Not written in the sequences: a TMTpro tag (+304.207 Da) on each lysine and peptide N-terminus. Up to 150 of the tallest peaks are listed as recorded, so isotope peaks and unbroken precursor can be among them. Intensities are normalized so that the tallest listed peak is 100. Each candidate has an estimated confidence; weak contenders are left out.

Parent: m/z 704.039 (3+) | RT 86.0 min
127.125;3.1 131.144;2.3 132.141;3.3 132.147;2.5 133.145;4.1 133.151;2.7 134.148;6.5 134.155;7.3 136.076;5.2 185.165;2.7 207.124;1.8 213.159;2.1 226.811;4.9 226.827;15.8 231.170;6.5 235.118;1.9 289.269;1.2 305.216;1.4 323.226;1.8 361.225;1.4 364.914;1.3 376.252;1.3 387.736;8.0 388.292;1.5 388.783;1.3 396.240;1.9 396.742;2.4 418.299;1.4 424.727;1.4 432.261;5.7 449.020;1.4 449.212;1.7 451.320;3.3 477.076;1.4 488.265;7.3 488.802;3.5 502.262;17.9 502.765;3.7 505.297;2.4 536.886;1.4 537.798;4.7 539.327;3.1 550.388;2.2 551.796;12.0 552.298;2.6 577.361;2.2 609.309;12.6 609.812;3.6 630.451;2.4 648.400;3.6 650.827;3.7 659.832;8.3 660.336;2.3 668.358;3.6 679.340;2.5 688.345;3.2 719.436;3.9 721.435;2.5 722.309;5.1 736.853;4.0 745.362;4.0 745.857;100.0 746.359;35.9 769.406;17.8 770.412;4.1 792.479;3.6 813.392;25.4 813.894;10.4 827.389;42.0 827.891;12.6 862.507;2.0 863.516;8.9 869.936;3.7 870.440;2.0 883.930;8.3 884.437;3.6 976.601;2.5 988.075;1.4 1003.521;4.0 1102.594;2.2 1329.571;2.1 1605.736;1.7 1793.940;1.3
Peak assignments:
745.857,b(11)++
827.389,b(12)++
746.359,b(11)++ M+1
502.262,b(6)++
769.406,b(4)
827.891,b(12)++ M+1
609.309,b(8)++
551.796,b(7)++
883.930,b(13)++
659.832,b(9)++
134.155,tag reporter
231.170,y(2)
134.148,tag reporter
136.076,imm. Y
133.145,tag reporter
770.412,b(4) M+1
1003.521,b(6)
736.853,b(11)-H2O++
650.827,b(9)-H2O++
502.765,b(6)++ M+1
884.437,b(13)++ M+1
609.812,b(8)++ M+1
668.358,b(3)
132.141,tag reporter
688.345,b(10)++
127.125,tag reporter
133.151,tag reporter
552.298,b(7)++ M+1
132.147,tag reporter
679.340,b(10)-H2O++
505.297,b(2)
660.336,b(9)++ M+1
131.144,tag reporter
1102.594,b(7)
213.159,y(2)-H2O
235.118,internal PH
207.124,internal PH-CO
449.212,internal PHVD
305.216,tag ion
376.252,b(1)
Top hit: AEYTPHVDTGDYIIVL
Posterior probability: 0.99
Modified residues: only the fixed ones; Matched intensity: 68%; Termini: one end was not made by the enzyme; Order not shown by the fragments: P5-H6, V15-L16

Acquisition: The peptides come from proteins digested with trypsin. Mass spectrometer: Orbitrap Fusion Lumos.